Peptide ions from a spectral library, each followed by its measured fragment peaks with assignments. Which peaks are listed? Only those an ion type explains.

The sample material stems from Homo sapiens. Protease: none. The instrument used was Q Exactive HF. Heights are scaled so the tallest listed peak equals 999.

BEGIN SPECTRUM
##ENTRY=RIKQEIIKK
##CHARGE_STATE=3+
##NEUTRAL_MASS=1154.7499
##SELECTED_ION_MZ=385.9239
M/Z & relative abundance & label \\
84.045 & 124 & E-H2O immonium \\
84.081 & 719 & K-NH3 immonium \\
86.097 & 246 & L/I immonium \\
101.072 & 110 & Q immonium \\
102.056 & 22 & E immonium \\
129.103 & 999 & y1-H2O \\
130.087 & 210 & y1-NH3 \\
147.113 & 178 & y1 \\
242.199 & 50 & a2 \\
251.195 & 14 & y4 2+ \\
257.198 & 37 & y2-H2O \\
270.193 & 105 & b2 \\
275.208 & 68 & y2 \\
370.285 & 16 & y3-H2O \\
371.193 & 15 & internal-QEI \\
388.293 & 57 & y3 \\
398.288 & 193 & b3 \\
501.378 & 52 & y4 \\
509.320 & 31 & b4-NH3 \\
526.347 & 24 & b4 \\
630.419 & 56 & y5 \\
655.390 & 87 & b5 \\
740.479 & 40 & a6 \\
768.473 & 77 & b6 \\
853.560 & 34 & a7 \\
881.555 & 96 & b7 \\
END SPECTRUM
Est. probability: 99%

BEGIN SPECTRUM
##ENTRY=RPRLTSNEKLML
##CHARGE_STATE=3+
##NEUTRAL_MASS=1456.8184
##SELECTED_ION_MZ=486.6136
M/Z & relative abundance & label \\
102.056 & 66 & E immonium \\
104.054 & 433 & M immonium \\
132.102 & 354 & y1 \\
245.132 & 72 & y2-H2O \\
254.162 & 34 & b2 \\
263.143 & 295 & y2 \\
413.238 & 26 & b7 2+ \\
459.220 & 54 & internal-SNEK \\
533.297 & 27 & b9-NH3 2+ \\
711.420 & 36 & b6 \\
808.442 & 37 & b7-NH3 \\
926.519 & 77 & a8 \\
954.517 & 170 & b8 \\
1082.608 & 999 & b9 \\
1167.698 & 181 & a10 \\
1177.680 & 591 & b10-H2O \\
1195.690 & 593 & b10 \\
1298.738 & 245 & a11 \\
1326.731 & 148 & b11 \\
END SPECTRUM
Est. probability: 99%

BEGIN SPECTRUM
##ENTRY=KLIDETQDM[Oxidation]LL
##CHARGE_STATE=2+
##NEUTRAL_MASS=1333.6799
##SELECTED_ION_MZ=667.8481
M/Z & relative abundance & label \\
101.072 & 56 & Q immonium \\
102.056 & 47 & E immonium \\
132.102 & 274 & y1 \\
227.176 & 114 & y2-H2O \\
242.187 & 76 & b2 \\
245.186 & 285 & y2 \\
355.271 & 248 & b3 \\
376.154 & 64 & internal-DM[Oxidation]L \\
392.222 & 63 & y3 \\
470.299 & 133 & b4 \\
492.177 & 65 & internal-TQDM[Oxidation] \\
599.343 & 139 & b5 \\
700.392 & 76 & b6 \\
828.444 & 147 & b7 \\
925.459 & 70 & b8-H2O \\
943.474 & 771 & b8 \\
1026.512 & 294 & b9-CH4SO \\
1072.490 & 100 & b9-H2O \\
1090.511 & 999 & b9 \\
1139.604 & 72 & b10-CH4SO \\
1203.594 & 190 & b10 \\
END SPECTRUM
Est. probability: 99%